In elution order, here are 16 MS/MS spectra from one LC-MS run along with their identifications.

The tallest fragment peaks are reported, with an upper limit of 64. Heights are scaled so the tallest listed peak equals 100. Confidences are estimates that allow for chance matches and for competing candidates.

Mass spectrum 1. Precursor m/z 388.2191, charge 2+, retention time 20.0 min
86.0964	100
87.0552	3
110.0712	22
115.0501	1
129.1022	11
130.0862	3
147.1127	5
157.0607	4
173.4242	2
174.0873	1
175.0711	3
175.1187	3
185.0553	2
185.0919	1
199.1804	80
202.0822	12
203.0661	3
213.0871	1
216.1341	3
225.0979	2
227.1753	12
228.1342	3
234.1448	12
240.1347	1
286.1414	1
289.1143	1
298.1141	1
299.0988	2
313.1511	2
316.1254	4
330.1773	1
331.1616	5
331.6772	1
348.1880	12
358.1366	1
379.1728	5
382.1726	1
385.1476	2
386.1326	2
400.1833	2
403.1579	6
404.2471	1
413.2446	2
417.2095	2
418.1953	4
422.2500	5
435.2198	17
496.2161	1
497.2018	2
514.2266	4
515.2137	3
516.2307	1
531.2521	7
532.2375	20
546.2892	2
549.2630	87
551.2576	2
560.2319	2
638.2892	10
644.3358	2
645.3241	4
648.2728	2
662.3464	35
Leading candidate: IINSNSK (prob. 99%)
Backbone bonds with an ion: 6 of 6
Source protein: Argininosuccinate lyase (GPL26_29645, A0AA41FMU1)
Stretches of unproven order: none
Assignments: L/I immonium 86.0964; N immonium 87.0552; y1-H2O 129.1022; y1-NH3 130.0862; y1 147.1127; int. NS-CO 174.0873; a2 199.1804; int. NS 202.0822; y2-H2O 216.1341; b2 227.1753; int. IN 228.1342; y2 234.1448; int. SNS 289.1143; int. NSN-H2O 298.1141; int. NSN 316.1254; y3-H2O 330.1773; y3-NH3 331.1616; y6++ 331.6772; y3 348.1880; int. NSNS 403.1579; y4-H2O 417.2095; y4-NH3 418.1953; y4 435.2198; y5-H2O 531.2521; y5-NH3 532.2375; y5 549.2630; y6-H2O 644.3358; y6-NH3 645.3241; y6 662.3464

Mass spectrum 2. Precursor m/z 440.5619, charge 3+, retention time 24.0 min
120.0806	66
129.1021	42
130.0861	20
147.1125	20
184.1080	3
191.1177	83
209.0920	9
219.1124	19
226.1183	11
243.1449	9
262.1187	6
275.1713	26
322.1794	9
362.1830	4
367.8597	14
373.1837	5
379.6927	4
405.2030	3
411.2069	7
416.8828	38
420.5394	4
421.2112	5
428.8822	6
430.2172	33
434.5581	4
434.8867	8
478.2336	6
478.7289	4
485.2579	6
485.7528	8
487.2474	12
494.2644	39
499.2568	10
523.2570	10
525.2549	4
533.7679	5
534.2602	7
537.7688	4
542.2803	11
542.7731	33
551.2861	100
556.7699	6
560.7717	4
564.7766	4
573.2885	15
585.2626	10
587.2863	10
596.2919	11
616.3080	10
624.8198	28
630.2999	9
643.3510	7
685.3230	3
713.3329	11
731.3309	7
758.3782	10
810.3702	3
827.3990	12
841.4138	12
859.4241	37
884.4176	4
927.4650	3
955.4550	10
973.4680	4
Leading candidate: AFNKTDRPDGAK (prob. 99%)
Backbone bonds with an ion: 9 of 11
Source protein: Small ribosomal subunit protein bS18 (rpsR, A0A3E2VCJ0)
Stretches of unproven order: P8-D9, G10-A11
Assignments: F immonium 120.0806; y1-H2O 129.1021; y1-NH3 130.0861; y1 147.1125; a2 191.1177; b2 219.1124; int. NK 243.1449; int. FN 262.1187; y3 275.1713; y6++ 322.1794; y10+++ 367.8597; int. TDR 373.1837; y7++ 379.6927; y11+++ 416.8828; y8-H2O++ 421.2112; y8++ 430.2172; prec-H2O+++ 434.5581; prec-NH3+++ 434.8867; y9-H2O++ 485.2579; y9-NH3++ 485.7528; y5 487.2474; y9++ 494.2644; b9++ 523.2570; y10-H2O++ 542.2803; y10-NH3++ 542.7731; y10++ 551.2861; b11++ 587.2863; y11-NH3++ 616.3080; y11++ 624.8198; y6 643.3510; y7 758.3782; y8-H2O 841.4138; y8 859.4241

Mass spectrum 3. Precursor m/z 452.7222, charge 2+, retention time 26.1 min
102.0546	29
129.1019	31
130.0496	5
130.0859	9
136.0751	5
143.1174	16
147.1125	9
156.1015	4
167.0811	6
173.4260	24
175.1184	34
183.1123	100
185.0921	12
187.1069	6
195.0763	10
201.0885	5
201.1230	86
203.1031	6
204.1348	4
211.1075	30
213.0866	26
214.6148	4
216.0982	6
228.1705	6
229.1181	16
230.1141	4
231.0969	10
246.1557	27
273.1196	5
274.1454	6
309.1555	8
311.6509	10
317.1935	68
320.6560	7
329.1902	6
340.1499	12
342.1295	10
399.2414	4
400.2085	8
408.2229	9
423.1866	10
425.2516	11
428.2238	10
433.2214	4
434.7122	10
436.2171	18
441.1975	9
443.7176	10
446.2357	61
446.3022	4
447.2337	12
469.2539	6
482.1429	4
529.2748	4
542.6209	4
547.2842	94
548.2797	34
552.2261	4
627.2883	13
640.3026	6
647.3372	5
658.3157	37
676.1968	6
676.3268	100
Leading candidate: EVETEAAR (prob. 99%)
Backbone bonds with an ion: 6 of 7
Source protein: Hydratase (ABID13_001112, A0A3E2VLB9)
Stretches of unproven order: E1-V2
Assignments: a1 102.0546; y1 175.1184; int. EA 201.0885; a2 201.1230; int. ET-CO 203.1031; b2-H2O 211.1075; int. ET-H2O 213.0866; y4-H2O++ 214.6148; b2 229.1181; int. ET 231.0969; y2 246.1557; y5++ 274.1454; y3 317.1935; b3-H2O 340.1499; y4-H2O 428.2238; b4-H2O 441.1975; prec-H2O++ 443.7176; y4 446.2357; y5-H2O 529.2748; y5 547.2842; y6-H2O 658.3157; y6 676.3268

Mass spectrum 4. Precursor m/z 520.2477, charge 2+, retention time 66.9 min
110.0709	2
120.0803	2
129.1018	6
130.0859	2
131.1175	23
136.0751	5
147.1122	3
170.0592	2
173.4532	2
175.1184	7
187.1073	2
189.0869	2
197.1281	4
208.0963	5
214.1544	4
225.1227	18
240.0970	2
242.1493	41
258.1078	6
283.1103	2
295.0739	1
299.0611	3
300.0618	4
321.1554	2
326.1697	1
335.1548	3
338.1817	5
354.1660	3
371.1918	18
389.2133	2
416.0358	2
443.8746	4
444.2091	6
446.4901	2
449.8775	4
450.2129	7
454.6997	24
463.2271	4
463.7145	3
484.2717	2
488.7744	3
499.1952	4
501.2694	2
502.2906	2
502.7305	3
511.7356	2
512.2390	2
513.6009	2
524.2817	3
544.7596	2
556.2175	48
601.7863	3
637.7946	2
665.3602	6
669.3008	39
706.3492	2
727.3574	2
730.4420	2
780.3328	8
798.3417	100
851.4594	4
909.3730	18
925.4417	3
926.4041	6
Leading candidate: LQEIGC[+58.0055]YR (prob. 90%)
Assignments: Y immonium 136.0751; y1 175.1184; a2 214.1544; b2-NH3 225.1227; int. QE-H2O 240.0970; b2 242.1493; int. QE 258.1078; y2-NH3 321.1554; y5++ 335.1548; y2 338.1817; b3-NH3 354.1660; b3 371.1918; y7-H2O++ 454.6997; b4 484.2717; y3 499.1952; prec-NH3++ 511.7356; prec-NH3++ 13C 512.2390; y4 556.2175; y5 669.3008; y6-H2O 780.3328; y6 798.3417; y7-NH3 909.3730; y7 926.4041

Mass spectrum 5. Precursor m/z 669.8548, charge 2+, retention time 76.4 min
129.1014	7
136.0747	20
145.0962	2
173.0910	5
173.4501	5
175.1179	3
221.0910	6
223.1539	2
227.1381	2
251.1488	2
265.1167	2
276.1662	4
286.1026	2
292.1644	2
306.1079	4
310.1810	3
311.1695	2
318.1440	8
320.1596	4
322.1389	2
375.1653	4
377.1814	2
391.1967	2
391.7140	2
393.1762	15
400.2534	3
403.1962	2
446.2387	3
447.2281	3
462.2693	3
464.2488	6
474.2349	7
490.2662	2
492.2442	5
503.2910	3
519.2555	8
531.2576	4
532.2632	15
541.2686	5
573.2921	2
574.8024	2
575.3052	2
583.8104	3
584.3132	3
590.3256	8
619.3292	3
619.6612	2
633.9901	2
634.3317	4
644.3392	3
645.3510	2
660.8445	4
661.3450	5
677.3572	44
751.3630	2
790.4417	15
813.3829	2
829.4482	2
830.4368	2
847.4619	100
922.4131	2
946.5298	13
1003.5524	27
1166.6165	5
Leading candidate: ATYGVGISSNITR (prob. 99%)
Backbone bonds with an ion: 11 of 12
Stretches of unproven order: N10-I11
Assignments: Y immonium 136.0747; a2 145.0962; b2 173.0910; y1 175.1179; int. YG 221.0910; int. TY 265.1167; y2 276.1662; b3-H2O 318.1440; int. YGV 320.1596; int. TYG 322.1389; b4-H2O 375.1653; int. YGVG 377.1814; b4 393.1762; a5 464.2488; b5-H2O 474.2349; b5 492.2442; y4 503.2910; b6-H2O 531.2576; y5-NH3 573.2921; y11-H2O++ 574.8024; y11-H2O++ 13C 575.3052; y11++ 583.8104; y11++ 13C 584.3132; y5 590.3256; y12++ 634.3317; b7-H2O 644.3392; prec-H2O++ 660.8445; prec-NH3++ 661.3450; y6 677.3572; y7 790.4417; y8-H2O 829.4482; y8-NH3 830.4368; y8 847.4619; y9 946.5298; y10 1003.5524; y11 1166.6165

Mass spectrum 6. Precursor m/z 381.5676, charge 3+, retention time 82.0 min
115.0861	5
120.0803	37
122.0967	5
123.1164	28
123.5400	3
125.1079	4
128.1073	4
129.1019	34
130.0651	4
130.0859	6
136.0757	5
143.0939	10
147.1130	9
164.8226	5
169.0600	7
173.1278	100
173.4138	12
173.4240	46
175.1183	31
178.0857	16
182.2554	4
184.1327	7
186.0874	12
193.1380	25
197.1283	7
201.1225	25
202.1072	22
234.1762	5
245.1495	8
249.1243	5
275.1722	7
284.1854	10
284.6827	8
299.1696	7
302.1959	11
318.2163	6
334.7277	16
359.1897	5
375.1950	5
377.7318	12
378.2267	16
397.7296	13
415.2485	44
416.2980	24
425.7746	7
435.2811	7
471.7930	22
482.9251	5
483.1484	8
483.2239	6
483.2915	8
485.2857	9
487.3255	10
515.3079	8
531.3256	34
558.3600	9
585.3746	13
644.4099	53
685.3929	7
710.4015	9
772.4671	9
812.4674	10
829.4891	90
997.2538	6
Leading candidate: LSIGQLDLKR (prob. 99%)
Backbone bonds with an ion: 8 of 9
Stretches of unproven order: L8-K9
Assignments: a2 173.1278; y1 175.1183; int. GQ 186.0874; b2 201.1225; int. IGQ 299.1696; y6-H2O++ 377.7318; y6-NH3++ 378.2267; y7++ 415.2485; y3 416.2980; y8++ 471.7930; y9++ 515.3079; y4 531.3256; y5 644.4099; y6 772.4671; y7-NH3 812.4674; y7 829.4891

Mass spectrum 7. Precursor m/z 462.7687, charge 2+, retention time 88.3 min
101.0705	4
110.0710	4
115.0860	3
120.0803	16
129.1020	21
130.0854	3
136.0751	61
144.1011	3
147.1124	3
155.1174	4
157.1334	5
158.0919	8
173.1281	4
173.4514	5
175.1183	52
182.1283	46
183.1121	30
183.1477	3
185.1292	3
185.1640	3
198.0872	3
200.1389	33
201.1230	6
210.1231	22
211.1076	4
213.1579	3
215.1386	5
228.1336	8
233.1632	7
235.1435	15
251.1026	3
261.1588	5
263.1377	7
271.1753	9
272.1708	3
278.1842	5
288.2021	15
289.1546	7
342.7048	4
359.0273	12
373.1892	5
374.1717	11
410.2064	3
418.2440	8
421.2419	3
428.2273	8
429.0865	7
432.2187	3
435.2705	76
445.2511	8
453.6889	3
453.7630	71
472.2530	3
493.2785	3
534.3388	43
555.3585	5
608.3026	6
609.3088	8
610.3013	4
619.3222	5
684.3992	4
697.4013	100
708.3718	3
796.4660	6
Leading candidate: QVYVFIR (prob. 99%)
Backbone bonds with an ion: 6 of 6
Stretches of unproven order: none
Assignments: a1 101.0705; F immonium 120.0803; Y immonium 136.0751; y1-NH3 158.0919; y1 175.1183; a2 200.1389; b2-H2O 210.1231; b2-NH3 211.1076; b2 228.1336; int. FI-CO 233.1632; int. VY-CO 235.1435; int. FI 261.1588; int. VY 263.1377; y2-NH3 271.1753; y2 288.2021; b3-H2O 373.1892; b3-NH3 374.1717; int. YVF 410.2064; y3-NH3 418.2440; y3 435.2705; prec-H2O++ 453.7630; b4-H2O 472.2530; y4 534.3388; b5-H2O 619.3222; y5 697.4013; y6 796.4660

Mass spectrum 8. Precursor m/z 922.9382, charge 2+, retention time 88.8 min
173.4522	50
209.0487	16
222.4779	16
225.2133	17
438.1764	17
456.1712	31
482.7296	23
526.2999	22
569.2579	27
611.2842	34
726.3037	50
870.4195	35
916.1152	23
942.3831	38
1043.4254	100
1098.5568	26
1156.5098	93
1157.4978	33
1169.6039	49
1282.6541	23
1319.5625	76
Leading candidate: AVAGNLYITTDDGSYER (prob. 90%)
Backbone bonds with an ion: 6 of 16
Stretches of unproven order: A1-L6, T10-D11, G13-R17
Assignments: b6 526.2999; y5 611.2842; y6 726.3037; y8 942.3831; y9 1043.4254; y10 1156.5098; y11 1319.5625

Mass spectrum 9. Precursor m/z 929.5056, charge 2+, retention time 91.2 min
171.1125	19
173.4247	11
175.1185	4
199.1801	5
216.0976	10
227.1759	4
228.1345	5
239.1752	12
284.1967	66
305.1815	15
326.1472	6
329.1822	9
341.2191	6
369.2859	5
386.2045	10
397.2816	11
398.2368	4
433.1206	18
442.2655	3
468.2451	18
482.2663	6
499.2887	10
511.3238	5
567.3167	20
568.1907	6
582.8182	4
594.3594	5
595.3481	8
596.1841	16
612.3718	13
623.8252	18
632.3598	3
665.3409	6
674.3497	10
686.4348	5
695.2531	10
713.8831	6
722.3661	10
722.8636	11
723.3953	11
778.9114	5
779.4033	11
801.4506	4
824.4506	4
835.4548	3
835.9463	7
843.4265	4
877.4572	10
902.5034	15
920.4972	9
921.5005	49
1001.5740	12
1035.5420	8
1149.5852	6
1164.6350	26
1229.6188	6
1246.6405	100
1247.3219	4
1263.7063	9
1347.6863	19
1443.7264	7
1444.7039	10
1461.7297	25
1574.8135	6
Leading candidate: AVIINTPNNPTGVVYSAK (prob. 99%)
Backbone bonds with an ion: 13 of 17
Stretches of unproven order: A1-V2, G12-V13, S16-K18
Assignments: b2 171.1125; int. II-CO 199.1801; int. NT 216.0976; int. II 227.1759; int. IN 228.1345; b3 284.1967; y3 305.1815; int. PNN 326.1472; int. INT 329.1822; int. IIN 341.2191; a4 369.2859; b4 397.2816; int. IINT 442.2655; y4 468.2451; b5 511.3238; y5 567.3167; b6-H2O 594.3594; b6-NH3 595.3481; b6 612.3718; y12++ 623.8252; y13-H2O++ 665.3409; y13++ 674.3497; y14-H2O++ 722.3661; y14-H2O++ 13C 722.8636; y7 723.3953; y15-H2O++ 778.9114; y15-NH3++ 779.4033; y8 824.4506; y16-H2O++ 835.4548; y16-NH3++ 835.9463; prec-H2O++ 920.4972; y9 921.5005; y10 1035.5420; y11 1149.5852; y12-NH3 1229.6188; y12 1246.6405; y13 1347.6863; y14-H2O 1443.7264; y14-NH3 1444.7039; y14 1461.7297; y15 1574.8135

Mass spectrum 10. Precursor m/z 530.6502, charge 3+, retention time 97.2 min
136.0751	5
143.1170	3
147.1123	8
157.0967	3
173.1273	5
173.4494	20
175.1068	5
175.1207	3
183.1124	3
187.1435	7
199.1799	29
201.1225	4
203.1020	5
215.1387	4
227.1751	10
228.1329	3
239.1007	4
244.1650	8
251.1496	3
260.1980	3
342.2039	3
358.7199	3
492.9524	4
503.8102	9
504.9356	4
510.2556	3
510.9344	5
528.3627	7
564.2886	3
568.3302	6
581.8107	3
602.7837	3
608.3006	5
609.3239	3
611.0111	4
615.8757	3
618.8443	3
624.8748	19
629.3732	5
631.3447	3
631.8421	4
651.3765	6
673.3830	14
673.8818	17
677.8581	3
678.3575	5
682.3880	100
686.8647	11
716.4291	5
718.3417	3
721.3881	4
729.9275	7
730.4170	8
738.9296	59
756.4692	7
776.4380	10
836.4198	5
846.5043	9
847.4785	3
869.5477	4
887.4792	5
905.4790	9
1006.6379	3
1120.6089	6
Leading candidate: ILDLEHLLDRKPK (prob. 99%)
Backbone bonds with an ion: 10 of 12
Stretches of unproven order: L8-D9, R10-K11
Assignments: y1 147.1123; a2 199.1799; b2 227.1751; y2 244.1650; int. HL 251.1496; b3 342.2039; y12+++ 492.9524; y8++ 503.8102; y4 528.3627; y9++ 568.3302; y10-H2O++ 615.8757; y10++ 624.8748; y11-H2O++ 673.3830; y11-H2O++ 13C 673.8818; y11++ 682.3880; b6 721.3881; y12-H2O++ 729.9275; y12-NH3++ 730.4170; y12++ 738.9296; y6 756.4692; y7 869.5477

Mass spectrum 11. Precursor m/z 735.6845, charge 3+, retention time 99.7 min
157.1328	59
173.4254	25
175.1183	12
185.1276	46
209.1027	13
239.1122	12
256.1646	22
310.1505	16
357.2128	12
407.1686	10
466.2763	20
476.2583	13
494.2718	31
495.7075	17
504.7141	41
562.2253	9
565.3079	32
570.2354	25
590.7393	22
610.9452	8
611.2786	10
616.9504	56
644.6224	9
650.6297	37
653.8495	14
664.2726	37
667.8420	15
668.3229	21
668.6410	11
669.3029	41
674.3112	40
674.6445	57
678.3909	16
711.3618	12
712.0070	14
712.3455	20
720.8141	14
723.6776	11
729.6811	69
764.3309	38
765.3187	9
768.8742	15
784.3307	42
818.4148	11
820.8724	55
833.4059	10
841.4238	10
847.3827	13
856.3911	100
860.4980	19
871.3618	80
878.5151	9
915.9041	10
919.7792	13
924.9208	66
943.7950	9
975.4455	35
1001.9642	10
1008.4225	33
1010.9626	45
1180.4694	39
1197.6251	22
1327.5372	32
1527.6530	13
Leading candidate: ALATHALSIFGDHSDVYAC[+58.0055]R (prob. 90%)
Source protein: Pyruvate:ferredoxin oxidoreductase (nifJ, A0A3E2VL12)
Assignments: a2 157.1328; y1 175.1183; b2 185.1276; int. HA 209.1027; int. TH 239.1122; b3 256.1646; int. ATH 310.1505; b4 357.2128; y3 407.1686; a5 466.2763; b5-H2O 476.2583; b5 494.2718; y8-H2O++ 495.7075; y8++ 504.7141; y9++ 562.2253; b6 565.3079; y4 570.2354; y10++ 590.7393; y17+++ 650.6297; y11++ 664.2726; b13++ 667.8420; y5 669.3029; y18+++ 674.3112; y18+++ 13C 674.6445; b7 678.3909; b14++ 711.3618; y19+++ 712.0070; y19+++ 13C 712.3455; y12++ 720.8141; prec-H2O+++ 729.6811; y13++ 764.3309; b15++ 768.8742; y6 784.3307; b16++ 818.4148; y14++ 820.8724; y15-H2O++ 847.3827; y15++ 856.3911; b9-H2O 860.4980; y7 871.3618; b9 878.5151; y16++ 924.9208; y17++ 975.4455; y18-H2O++ 1001.9642; y8 1008.4225; y18++ 1010.9626; y10 1180.4694; b12 1197.6251; y11 1327.5372; y13 1527.6530

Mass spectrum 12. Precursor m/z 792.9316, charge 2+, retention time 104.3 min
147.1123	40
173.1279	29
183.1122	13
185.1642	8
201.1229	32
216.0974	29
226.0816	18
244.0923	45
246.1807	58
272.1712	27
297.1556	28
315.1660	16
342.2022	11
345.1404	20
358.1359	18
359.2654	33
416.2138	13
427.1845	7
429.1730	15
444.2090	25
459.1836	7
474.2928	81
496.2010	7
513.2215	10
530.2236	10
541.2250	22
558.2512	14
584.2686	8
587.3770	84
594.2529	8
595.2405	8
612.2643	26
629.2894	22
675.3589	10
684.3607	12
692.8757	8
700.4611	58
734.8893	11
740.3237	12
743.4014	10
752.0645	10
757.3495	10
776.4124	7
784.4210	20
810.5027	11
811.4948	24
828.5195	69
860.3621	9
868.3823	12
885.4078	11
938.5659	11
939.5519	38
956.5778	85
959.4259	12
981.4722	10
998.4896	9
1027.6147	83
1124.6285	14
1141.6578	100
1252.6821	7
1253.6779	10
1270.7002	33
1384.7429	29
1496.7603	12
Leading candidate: VTNENAQQILDIVK (prob. 99%)
Backbone bonds with an ion: 13 of 13
Source protein: D-galactose/methyl-galactoside binding periplasmic protein MglB (CLOSTASPAR_03035, C0D198)
Stretches of unproven order: none
Assignments: y1 147.1123; a2 173.1279; b2-H2O 183.1122; b2 201.1229; int. TN 216.0974; int. NE-H2O 226.0816; int. NE 244.0923; y2 246.1807; b3-H2O 297.1556; b3 315.1660; int. ILD 342.2022; int. TNE 345.1404; int. NEN 358.1359; y3 359.2654; a4 416.2138; b4-NH3 427.1845; int. NENA 429.1730; b4 444.2090; int. TNEN 459.1836; y4 474.2928; b5-NH3 541.2250; b5 558.2512; y5 587.3770; b6-NH3 612.2643; b6 629.2894; y12-NH3++ 684.3607; y12++ 692.8757; y6 700.4611; y13-NH3++ 734.8893; b7-NH3 740.3237; y13++ 743.4014; b7 757.3495; prec-NH3++ 784.4210; y7-H2O 810.5027; y7-NH3 811.4948; y7 828.5195; b8-NH3 868.3823; b8 885.4078; y8-H2O 938.5659; y8-NH3 939.5519; y8 956.5778; b9-NH3 981.4722; b9 998.4896; y9 1027.6147; y10-NH3 1124.6285; y10 1141.6578; y11-H2O 1252.6821; y11-NH3 1253.6779; y11 1270.7002; y12 1384.7429

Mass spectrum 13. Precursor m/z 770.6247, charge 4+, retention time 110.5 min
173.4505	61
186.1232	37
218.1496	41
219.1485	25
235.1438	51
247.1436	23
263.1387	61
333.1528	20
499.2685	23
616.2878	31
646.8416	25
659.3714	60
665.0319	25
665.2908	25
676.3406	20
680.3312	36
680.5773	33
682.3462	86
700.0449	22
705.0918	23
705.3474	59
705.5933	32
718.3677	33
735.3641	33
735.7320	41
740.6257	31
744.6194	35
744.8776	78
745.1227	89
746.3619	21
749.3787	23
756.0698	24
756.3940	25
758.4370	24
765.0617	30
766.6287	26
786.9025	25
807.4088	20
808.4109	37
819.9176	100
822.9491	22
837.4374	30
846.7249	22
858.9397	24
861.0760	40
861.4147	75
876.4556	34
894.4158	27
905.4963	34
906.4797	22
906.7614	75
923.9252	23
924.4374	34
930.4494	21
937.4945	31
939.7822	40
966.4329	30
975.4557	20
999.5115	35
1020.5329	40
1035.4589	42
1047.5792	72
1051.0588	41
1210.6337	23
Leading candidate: VYVHC[+58.0055]FLDGRDTPPESGKDFVAQLEAK (prob. 90%)
Source protein: 2,3-bisphosphoglycerate-independent phosphoglycerate mutase (gpmI, C0CYP2)
Assignments: y2 218.1496; a2 235.1438; b2 263.1387; b4 499.2685; b10-NH3++ 616.2878; y12++ 646.8416; y6 659.3714; y19+++ 682.3462; y25++++ 705.0918; y25++++ 13C 705.3474; y25++++ 13C2 705.5933; y7 758.4370; y22+++ 807.4088; y15++ 808.4109; y16++ 858.9397; y23+++ 861.0760; y23+++ 13C 861.4147; b15++ 894.4158; y8 905.4963; y24+++ 906.7614; y25+++ 939.7822; b17++ 966.4329; y9 1020.5329; b8 1035.4589

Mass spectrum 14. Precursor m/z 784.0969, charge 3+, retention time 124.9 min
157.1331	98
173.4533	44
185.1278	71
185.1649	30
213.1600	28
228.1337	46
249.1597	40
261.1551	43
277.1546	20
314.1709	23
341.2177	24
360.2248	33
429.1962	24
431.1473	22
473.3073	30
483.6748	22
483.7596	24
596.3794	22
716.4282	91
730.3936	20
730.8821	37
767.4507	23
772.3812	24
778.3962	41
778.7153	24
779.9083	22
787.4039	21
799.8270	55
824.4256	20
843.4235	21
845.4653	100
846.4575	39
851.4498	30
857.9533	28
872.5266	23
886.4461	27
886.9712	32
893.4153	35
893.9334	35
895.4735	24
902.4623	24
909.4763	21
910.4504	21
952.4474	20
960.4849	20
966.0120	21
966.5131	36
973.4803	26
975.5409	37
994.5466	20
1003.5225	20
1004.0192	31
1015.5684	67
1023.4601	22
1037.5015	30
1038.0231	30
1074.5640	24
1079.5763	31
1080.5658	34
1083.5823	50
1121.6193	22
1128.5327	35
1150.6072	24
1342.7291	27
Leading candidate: ALESPLFHIAANAGLEGSVIVNK (prob. 99%)
Backbone bonds with an ion: 14 of 22
Source protein: Chaperonin GroEL (groL, C0CXN0)
Stretches of unproven order: A1-L2, P5-H8, N12-A13, G14-L15, S18-V19, N22-K23
Assignments: a2 157.1331; b2 185.1278; y2 261.1551; b3 314.1709; y3 360.2248; y4 473.3073; y7 716.4282; y8 845.4653; b17++ 846.4575; b8 895.4735; y19++ 975.5409; y10 1015.5684; y21-H2O++ 1074.5640; b10 1079.5763; y21++ 1083.5823; b11 1150.6072; y14 1342.7291

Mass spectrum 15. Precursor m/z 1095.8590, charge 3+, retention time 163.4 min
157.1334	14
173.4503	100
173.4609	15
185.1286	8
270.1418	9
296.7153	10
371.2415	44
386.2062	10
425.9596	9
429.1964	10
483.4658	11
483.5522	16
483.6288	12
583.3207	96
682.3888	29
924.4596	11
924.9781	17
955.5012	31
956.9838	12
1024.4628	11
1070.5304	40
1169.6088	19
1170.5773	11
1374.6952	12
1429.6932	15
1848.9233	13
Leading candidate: ALEDPTSEWGDKVLELM(ox)DAVDSWVPDPVR (prob. 90%)
Backbone bonds with an ion: 7 of 28
Source protein: Elongation factor Tu (tuf, A0ABV1DF22)
Stretches of unproven order: A1-L2, E3-D4, P5-V20, S22-W23, P25-D26, P27-R29
Assignments: a2 157.1334; b2 185.1286; y3 371.2415; b4 429.1964; y5 583.3207; y6 682.3888; y8 955.5012; y9 1070.5304

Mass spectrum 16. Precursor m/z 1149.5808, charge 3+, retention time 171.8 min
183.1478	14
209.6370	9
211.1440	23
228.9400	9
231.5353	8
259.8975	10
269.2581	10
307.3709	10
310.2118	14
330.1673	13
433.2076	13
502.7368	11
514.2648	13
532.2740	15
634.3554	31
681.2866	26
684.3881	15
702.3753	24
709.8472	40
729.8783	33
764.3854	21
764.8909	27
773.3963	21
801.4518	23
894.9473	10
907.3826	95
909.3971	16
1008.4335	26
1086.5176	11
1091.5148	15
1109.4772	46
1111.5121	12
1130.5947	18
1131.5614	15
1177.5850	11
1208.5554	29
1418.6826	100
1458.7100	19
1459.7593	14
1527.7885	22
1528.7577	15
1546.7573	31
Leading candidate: SPFTVGIVDDVTNLSLELGAPLVTTPEGTTNC[+58.0055]K (prob. 90%)
Source protein: Pyruvate:ferredoxin oxidoreductase (nifJ, A0A3E2VL12)
Assignments: int. PL-CO 183.1478; int. PL 211.1440; int. PLV 310.2118; int. SLE 330.1673; b4 433.2076; b5-H2O 514.2648; b5 532.2740; y6 681.2866; b7 702.3753; y13++ 709.8472; b8 801.4518; y17++ 894.9473; y8 907.3826; y9 1008.4335; y10 1109.4772; y11 1208.5554; y13 1418.6826; b15-H2O 1527.7885; b15-NH3 1528.7577; y15 1546.7573

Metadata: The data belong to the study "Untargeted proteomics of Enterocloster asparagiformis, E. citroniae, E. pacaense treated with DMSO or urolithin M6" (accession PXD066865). Conditions of this sample: material: cell lysate; treatment: vehicle (DMSO); time: 4 h. Proteolysis: trypsin. For these measurements the instrument was Orbitrap Fusion.